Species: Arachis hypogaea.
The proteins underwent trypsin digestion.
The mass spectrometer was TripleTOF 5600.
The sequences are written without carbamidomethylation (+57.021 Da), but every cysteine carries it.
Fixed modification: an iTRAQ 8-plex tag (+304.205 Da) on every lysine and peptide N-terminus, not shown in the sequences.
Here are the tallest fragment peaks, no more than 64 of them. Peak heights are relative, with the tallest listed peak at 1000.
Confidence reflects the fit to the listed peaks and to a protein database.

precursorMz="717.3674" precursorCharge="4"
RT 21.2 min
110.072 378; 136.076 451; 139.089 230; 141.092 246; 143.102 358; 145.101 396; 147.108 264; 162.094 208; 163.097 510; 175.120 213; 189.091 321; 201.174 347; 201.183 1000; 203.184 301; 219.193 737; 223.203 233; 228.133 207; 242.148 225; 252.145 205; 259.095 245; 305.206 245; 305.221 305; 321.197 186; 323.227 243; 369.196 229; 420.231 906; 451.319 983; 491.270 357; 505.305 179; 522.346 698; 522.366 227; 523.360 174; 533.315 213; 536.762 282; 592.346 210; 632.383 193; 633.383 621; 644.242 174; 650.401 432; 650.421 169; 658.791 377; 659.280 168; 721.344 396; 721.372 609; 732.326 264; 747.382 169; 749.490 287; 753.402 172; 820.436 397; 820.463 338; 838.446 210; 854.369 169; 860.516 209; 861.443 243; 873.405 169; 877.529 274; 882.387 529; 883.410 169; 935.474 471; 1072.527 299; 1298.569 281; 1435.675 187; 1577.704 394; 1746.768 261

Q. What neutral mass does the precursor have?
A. The value is 2865.440 Da, the product of (m/z − 1.00728) and 4.

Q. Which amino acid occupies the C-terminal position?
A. Lysine, i.e. K.

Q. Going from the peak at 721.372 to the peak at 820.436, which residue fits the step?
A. The spacing of 99.064 matches valine (V), whose residue mass is 99.068.

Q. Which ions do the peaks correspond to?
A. 451.32 [y1], 522.35 [y2], 633.38 [y3-NH3], 721.37 [b4], 882.39 [b13 2+], 935.47 [b6], 820.44 [b5], 1577.70 [b11], 110.07 [imm(H)], 658.79 [b9 2+], 491.27 [b2], 1072.53 [b7], 749.49 [y4], 536.76 [b7 2+], 1298.57 [b9-H2O], 877.53 [y5], 732.33 [b10 2+], 1746.77 [b13-NH3], 860.52 [y5-NH3], 650.42 [y3]

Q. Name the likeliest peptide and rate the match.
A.
- DATEVN(+0.98)HEDFNEGIIQVQAK (firm, 99%)

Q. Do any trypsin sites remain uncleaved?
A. Zero missed sites.

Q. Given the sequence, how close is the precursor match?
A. We calculate m/z 717.3724, so the error is -7.0 ppm.